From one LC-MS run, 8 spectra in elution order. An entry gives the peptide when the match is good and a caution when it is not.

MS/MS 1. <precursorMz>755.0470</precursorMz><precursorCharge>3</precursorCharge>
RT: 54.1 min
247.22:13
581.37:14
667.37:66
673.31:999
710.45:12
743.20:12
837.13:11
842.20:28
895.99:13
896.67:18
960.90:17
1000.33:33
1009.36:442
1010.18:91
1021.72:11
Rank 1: FVPEYLTFDAEKLEGTFTR, 90%
Backbone bonds with an ion: 3 of 18; Protein: Small ribosomal subunit protein uS4 (rpsD, P21466)
Assigned peaks: 247.22 is b2 | 581.37 is y5 | 673.31 is y17^3 | 710.45 is y6 | 842.20 is b14^2 | 1000.33 is y17-H2O^2 | 1009.36 is y17^2

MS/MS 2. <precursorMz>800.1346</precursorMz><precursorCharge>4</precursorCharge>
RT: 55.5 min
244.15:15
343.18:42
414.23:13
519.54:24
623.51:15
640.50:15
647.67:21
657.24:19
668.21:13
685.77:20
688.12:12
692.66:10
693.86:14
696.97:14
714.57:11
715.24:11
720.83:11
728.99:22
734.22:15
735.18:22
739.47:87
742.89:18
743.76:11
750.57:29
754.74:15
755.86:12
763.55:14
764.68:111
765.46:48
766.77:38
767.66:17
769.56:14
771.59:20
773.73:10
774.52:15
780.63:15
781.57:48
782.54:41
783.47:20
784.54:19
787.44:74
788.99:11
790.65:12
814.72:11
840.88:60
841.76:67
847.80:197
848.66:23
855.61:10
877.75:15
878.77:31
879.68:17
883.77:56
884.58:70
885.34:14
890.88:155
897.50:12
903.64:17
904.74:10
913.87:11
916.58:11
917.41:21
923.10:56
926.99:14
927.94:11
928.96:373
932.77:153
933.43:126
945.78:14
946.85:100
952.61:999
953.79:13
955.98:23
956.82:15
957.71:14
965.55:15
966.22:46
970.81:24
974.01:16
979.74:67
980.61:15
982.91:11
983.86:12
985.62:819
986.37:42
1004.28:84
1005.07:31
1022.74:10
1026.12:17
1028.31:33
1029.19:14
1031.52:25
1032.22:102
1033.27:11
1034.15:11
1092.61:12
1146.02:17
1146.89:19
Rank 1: NEVANEENNQDALQKLFSDIATRYEER selected as M+1, 75%; alternatively NEVANEENNQDALQ(deam)KLFSDIATRYEER, 10%
A deamidated peptide is hard to tell from a heavier isotope of the unmodified one.
Assigned peaks, assuming the first: 343.18 is b3 | 750.57 is y12^2 | 847.80 is y21^3 | 878.77 is y14^2 | 890.88 is y22^3 | 952.61 is y24^3 | 985.62 is y25^3 | 986.37 is a9

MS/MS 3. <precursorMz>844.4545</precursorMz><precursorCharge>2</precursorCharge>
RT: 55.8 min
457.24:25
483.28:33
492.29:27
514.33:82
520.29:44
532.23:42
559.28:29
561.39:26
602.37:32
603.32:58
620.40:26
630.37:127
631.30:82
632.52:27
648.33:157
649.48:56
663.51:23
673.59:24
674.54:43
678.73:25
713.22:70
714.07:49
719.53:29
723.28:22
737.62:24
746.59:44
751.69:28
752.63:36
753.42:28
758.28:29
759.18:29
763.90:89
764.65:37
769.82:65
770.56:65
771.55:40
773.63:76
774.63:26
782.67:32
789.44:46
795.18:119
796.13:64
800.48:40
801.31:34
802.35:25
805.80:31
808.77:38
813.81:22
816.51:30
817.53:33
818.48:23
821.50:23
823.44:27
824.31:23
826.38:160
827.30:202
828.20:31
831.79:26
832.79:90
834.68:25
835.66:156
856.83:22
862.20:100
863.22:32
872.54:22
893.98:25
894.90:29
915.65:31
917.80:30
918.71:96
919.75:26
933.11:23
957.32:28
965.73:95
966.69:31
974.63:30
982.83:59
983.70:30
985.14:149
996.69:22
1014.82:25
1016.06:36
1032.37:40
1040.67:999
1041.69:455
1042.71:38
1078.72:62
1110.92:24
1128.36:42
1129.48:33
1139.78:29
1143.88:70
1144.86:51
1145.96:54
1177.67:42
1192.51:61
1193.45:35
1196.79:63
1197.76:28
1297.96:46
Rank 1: QDFTGVPAVVDLASLR, 99%
Backbone bonds with an ion: 7 of 15; Protein: Aconitate hydratase A (citB, P09339)
Assigned peaks: 492.29 is b4 | 532.23 is b5-NH3 | 559.28 is y5 | 620.40 is a6 | 630.37 is b6-H2O | 648.33 is b6 | 674.54 is y6 | 773.63 is y7 | 774.63 is y7 iso1 | 816.51 is b8 | 835.66 is precursor-H2O^2 | 872.54 is y8 | 915.65 is b9 | 1040.67 is y10 | 1041.69 is y10 iso1 | 1139.78 is y11 | 1196.79 is y12 | 1197.76 is y12 iso1

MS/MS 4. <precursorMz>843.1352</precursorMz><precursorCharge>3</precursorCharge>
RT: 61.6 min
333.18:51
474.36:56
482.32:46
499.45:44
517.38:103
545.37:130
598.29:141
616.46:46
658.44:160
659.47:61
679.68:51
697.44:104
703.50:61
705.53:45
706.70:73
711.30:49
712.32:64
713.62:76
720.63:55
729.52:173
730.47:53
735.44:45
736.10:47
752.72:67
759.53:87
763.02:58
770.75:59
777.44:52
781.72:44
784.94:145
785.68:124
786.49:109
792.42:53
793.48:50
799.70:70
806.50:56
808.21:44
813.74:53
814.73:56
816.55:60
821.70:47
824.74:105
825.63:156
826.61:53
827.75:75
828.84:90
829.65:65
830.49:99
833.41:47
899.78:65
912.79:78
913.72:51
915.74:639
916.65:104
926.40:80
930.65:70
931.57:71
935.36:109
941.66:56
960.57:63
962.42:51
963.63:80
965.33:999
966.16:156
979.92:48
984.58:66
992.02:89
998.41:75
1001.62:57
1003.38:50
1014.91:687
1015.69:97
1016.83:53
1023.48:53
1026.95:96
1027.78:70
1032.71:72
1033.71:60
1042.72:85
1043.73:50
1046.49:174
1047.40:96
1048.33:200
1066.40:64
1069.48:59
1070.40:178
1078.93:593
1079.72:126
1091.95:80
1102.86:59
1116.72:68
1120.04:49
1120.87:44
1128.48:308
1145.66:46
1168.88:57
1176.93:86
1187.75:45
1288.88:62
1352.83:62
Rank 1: TGIVQVVFN(deam)PDVSKEALAIAEGIR, 70%; alternatively TGIVQVVFNPDVSKEALAIAEGIR selected as M+1, 15%
A deamidated peptide is hard to tell from a heavier isotope of the unmodified one.
Protein: Aspartate--tRNA(Asp/Asn) ligase (aspS, O32038)
Assigned peaks, assuming the first: 474.36 is y4 | 482.32 is b5-NH3 | 499.45 is b5 | 545.37 is y5 | 598.29 is b6 | 658.44 is y6 | 659.47 is y6 iso1 | 697.44 is b7 | 729.52 is y7 | 730.47 is y7 iso1 | 784.94 is y15^2 | 825.63 is y8-NH3 | 915.74 is y17^2 | 935.36 is b18^2 | 965.33 is y18^2 | 992.02 is b19^2 | 1014.91 is y19^2 | 1042.72 is y10 | 1043.73 is y10 iso1 | 1078.93 is y20^2 | 1128.48 is y21^2

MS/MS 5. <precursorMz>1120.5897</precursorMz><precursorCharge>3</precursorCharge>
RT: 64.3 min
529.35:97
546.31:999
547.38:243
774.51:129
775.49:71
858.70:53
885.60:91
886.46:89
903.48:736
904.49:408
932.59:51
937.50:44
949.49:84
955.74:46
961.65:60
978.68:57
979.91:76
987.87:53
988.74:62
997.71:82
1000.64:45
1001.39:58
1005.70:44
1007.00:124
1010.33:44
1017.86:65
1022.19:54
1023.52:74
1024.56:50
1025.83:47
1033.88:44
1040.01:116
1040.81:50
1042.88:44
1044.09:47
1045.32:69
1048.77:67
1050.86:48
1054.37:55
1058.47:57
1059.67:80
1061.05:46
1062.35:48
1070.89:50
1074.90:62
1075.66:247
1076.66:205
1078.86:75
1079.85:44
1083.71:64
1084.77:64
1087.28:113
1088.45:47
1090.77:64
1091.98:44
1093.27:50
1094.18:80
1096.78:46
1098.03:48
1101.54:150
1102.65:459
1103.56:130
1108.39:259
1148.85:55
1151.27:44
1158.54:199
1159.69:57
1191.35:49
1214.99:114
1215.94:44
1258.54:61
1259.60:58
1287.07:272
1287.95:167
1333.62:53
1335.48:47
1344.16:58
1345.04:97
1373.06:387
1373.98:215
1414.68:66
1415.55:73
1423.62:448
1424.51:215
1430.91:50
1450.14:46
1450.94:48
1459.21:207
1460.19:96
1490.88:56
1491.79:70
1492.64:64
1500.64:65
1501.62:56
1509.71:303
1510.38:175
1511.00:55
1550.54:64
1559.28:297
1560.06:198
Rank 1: QIVTATGDGSIAAQSVQHYVEELQ(deam)ETLKTLK selected as M+1, 80%; alternatively Q(deam)IVTATGDGSIAAQSVQHYVEELQ(deam)ETLKTLK, 5%
A deamidated peptide is hard to tell from a heavier isotope of the unmodified one.
Protein: Thioredoxin reductase (trxB, P80880)
Assigned peaks, assuming the first: 949.49 is y26^3 | 961.65 is y8 | 1007.00 is y28^3 | 1023.52 is y17^2 | 1040.01 is y29^3 | 1158.54 is y20^2 | 1214.99 is y21^2 | 1287.07 is y23^2 | 1345.04 is y24^2 | 1373.06 is y25^2 | 1423.62 is y26^2 | 1459.21 is y27^2 | 1509.71 is y28^2 | 1559.28 is y29^2

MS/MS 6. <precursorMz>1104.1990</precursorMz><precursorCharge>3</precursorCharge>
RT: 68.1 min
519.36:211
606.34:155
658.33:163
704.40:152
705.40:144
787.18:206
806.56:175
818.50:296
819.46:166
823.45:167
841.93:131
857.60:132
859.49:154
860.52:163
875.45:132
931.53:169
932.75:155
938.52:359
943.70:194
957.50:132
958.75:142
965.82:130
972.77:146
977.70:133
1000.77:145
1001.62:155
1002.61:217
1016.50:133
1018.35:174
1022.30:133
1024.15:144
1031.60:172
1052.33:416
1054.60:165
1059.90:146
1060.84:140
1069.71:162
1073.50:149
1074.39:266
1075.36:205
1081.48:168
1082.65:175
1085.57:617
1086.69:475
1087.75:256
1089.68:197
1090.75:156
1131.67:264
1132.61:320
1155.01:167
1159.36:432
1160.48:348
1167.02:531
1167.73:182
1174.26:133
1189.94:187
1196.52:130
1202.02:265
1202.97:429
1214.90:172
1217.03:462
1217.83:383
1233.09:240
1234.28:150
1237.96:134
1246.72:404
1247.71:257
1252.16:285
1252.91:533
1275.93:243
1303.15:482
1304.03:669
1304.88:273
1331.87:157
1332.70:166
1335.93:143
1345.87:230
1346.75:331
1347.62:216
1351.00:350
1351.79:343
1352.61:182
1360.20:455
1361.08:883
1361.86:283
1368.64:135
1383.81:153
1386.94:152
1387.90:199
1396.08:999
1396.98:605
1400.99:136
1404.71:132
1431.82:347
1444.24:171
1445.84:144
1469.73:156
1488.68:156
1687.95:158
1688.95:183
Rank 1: FADNAADTADIGFDAQ(deam)LKVVDEAINQVSSQR selected as M+1, 65%; alternatively FADNAADTADIGFDAQLKVVDEAIN(deam)QVSSQR selected as M+1, 25%
Protein: Flagellin (hag, P02968)
Assigned peaks, assuming the first: 519.36 is b5 | 704.40 is y6 | 818.50 is y7 | 819.46 is y7 iso1 | 931.53 is y8 | 943.70 is y17^2 | 1002.61 is y9 | 1131.67 is y10 | 1159.36 is y21^2 | 1217.03 is y22^2 | 1246.72 is y11 or b24^2 | 1252.91 is y23^2 | 1303.15 is y24^2 | 1304.03 is b25^2 | 1361.08 is y25^2 | 1396.08 is y26^2 | 1431.82 is y27^2 | 1488.68 is y28^2

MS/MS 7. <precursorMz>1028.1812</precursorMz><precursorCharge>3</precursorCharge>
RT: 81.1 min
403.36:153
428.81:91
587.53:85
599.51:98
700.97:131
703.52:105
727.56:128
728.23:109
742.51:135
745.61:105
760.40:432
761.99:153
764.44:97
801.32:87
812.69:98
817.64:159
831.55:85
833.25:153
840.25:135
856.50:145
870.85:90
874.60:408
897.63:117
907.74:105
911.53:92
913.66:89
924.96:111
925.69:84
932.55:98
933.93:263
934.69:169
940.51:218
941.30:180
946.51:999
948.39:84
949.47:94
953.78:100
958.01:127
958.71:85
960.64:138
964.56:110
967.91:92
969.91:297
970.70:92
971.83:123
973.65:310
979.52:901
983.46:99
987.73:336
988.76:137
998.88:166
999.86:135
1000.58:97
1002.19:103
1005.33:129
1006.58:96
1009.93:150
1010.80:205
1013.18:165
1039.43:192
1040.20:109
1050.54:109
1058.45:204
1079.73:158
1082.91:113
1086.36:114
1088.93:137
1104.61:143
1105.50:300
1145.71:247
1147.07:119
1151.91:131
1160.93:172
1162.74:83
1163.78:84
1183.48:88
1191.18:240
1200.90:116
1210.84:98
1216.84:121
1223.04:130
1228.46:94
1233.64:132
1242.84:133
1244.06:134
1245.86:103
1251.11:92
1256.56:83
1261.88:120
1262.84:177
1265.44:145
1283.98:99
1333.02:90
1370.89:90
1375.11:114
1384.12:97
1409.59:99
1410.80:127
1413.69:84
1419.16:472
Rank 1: YATAEEVANTIVFLASDAASAINGTAQRVE, 99%
Backbone bonds with an ion: 15 of 29; Protein: Uncharacterized oxidoreductase YvrD (yvrD, O34782)
Assigned peaks: 403.36 is y3 | 703.52 is y6 | 745.61 is y15^2 | 760.40 is y7 | 764.44 is b7 | 874.60 is y8 | 932.55 is b9-NH3 | 949.47 is b9 | 960.64 is y19^2 or b19-H2O^2 | 987.73 is y9 | 988.76 is y9 iso1 | 1013.18 is b20^2 | 1050.54 is b10 | 1105.50 is b22^2 | 1145.71 is y11 | 1163.78 is b11 | 1216.84 is y12 | 1262.84 is b12 | 1419.16 is b28^2

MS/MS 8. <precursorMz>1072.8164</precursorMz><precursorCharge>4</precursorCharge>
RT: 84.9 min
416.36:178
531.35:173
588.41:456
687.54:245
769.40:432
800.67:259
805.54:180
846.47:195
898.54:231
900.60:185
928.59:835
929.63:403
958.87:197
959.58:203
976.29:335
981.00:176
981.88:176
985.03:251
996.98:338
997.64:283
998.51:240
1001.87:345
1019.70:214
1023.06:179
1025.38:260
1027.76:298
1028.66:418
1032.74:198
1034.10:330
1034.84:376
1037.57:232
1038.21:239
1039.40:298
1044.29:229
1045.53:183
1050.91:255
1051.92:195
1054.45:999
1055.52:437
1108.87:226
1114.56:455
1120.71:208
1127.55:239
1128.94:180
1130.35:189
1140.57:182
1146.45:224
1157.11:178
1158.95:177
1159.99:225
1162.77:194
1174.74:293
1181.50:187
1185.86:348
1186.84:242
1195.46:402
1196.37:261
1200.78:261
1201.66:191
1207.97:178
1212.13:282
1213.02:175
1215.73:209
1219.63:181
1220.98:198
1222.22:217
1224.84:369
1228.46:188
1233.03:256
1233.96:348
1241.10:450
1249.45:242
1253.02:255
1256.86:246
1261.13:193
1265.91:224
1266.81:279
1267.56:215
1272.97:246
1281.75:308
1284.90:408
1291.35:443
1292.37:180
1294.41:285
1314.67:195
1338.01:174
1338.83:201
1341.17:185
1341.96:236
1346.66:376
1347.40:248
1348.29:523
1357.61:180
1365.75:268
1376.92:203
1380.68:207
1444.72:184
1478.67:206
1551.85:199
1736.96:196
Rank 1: SIKAEEISTLIKQ(deam)QIQNYQSDIEVQDVGTVIQVGDGIAR selected as M+1, 65%; alternatively SIKAEEISTLIKQQIQNYQSDIEVQ(deam)DVGTVIQVGDGIAR selected as M+1, 15%
Assigned peaks, assuming the first: 416.36 is y4 | 531.35 is y5 | 588.41 is y6 | 687.54 is y7 | 928.59 is y9 | 929.63 is y9 iso1 | 959.58 is b9 | 1027.76 is y10 | 1185.86 is b11 or y12 | 1266.81 is b22^2 or y13-H2O | 1284.90 is y13 | 1348.29 is b37^3 | 1551.85 is y28^2 or b27^2 | 1736.96 is b31^2

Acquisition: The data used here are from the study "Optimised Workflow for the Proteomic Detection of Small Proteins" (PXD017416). The biological source of the sample is Bacillus subtilis subsp. subtilis str. 168. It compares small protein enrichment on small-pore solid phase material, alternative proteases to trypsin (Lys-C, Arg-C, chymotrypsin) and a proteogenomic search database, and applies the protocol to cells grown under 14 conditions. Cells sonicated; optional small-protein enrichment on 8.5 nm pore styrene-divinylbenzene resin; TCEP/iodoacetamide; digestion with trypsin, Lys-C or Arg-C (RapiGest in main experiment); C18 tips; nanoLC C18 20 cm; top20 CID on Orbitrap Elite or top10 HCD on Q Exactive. Recorded for this sample: strain: 168 trp+; material: cells (intracellular proteins); extract: Arg-C digest; method: LTQ Orbitrap Elite, CID. The enzyme used for digestion was trypsin. Note that fragmentation was by CID. Fragments were measured at unit resolution, so match them within 0.5 m/z.